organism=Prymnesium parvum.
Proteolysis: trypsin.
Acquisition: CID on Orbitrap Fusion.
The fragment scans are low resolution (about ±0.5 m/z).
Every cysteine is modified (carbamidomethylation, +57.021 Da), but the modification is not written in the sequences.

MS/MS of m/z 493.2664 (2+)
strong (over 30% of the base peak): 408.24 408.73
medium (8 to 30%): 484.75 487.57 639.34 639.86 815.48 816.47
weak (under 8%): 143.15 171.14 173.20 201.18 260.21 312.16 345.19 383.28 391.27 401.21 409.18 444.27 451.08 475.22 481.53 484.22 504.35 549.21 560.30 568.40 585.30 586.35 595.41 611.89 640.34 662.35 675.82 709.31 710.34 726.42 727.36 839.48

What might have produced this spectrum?
* AVPDVLSER, 95%

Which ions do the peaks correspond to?
143.15 → a2
171.14 → b2
408.24 → y7 2+
484.22 → p-H2O 2+
504.35 → y4
815.48 → y7
816.47 → y7 isotope

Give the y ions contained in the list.
y4 and y7.

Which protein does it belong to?
Uncharacterized protein (AB1Y20_021734, A0AB34JN27), residues 249 to 257.